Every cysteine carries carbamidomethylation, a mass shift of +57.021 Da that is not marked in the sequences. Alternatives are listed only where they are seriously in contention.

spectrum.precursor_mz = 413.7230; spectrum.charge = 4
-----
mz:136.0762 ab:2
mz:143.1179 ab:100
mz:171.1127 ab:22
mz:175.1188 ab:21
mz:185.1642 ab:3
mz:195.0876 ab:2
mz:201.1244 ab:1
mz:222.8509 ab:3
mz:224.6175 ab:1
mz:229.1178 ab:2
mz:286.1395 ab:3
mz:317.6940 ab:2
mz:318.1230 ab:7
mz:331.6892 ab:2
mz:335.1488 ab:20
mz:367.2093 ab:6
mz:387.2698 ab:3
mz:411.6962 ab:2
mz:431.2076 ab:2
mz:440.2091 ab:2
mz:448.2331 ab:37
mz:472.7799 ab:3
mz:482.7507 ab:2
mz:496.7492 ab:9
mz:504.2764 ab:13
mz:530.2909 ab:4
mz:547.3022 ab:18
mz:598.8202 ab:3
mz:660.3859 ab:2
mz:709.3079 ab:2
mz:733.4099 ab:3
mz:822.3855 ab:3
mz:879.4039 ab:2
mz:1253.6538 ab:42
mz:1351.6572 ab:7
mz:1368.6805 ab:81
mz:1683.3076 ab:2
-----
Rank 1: LGLDGHDRGALVLCR (confidence 0.99)
Modifications: only the fixed ones; Calculated monoisotopic mass: 1650.8624 Da; Mass error: +0.3 ppm; Matched intensity: 89%; Organism: Nitrososphaera viennensis
Matched peaks:
-----
mz:136.0762 ab:2 unknown
mz:143.1179 ab:100 a2
mz:171.1127 ab:22 b2
mz:175.1188 ab:21 y1
mz:185.1642 ab:3 unknown
mz:195.0876 ab:2 internal-GH
mz:201.1244 ab:1 internal-LD-CO
mz:222.8509 ab:3 unknown
mz:224.6175 ab:1 y3^2
mz:229.1178 ab:2 internal-LD
mz:286.1395 ab:3 internal-GLD
mz:317.6940 ab:2 unknown
mz:318.1230 ab:7 y2-NH3
mz:331.6892 ab:2 unknown
mz:335.1488 ab:20 y2
mz:367.2093 ab:6 unknown
mz:387.2698 ab:3 unknown
mz:411.6962 ab:2 unknown
mz:431.2076 ab:2 y3-NH3
mz:440.2091 ab:2 unknown
mz:448.2331 ab:37 y3
mz:472.7799 ab:3 y8^2
mz:482.7507 ab:2 unknown
mz:496.7492 ab:9 b10^2
mz:504.2764 ab:13 unknown
mz:530.2909 ab:4 y9^2
mz:547.3022 ab:18 y4
mz:598.8202 ab:3 y10^2
mz:660.3859 ab:2 y5
mz:709.3079 ab:2 unknown
mz:733.4099 ab:3 unknown
mz:822.3855 ab:3 unknown
mz:879.4039 ab:2 unknown
mz:1253.6538 ab:42 y11
mz:1351.6572 ab:7 y12-NH3
mz:1368.6805 ab:81 y12
mz:1683.3076 ab:2 unknown
-----

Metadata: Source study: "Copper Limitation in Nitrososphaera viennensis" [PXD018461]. This sample is of Nitrososphaera viennensis EN76 origin. Sample conditions: strain: EN76; material: cells; treatment: copper limitation (TETA chelator); time: 13 days; extract: TRIzol protein extract. The proteins underwent trypsin digestion. The instrument was Q Exactive Plus. These are deconvoluted peaks, so an ion of higher charge, the precursor included, can appear at its 1+ m/z.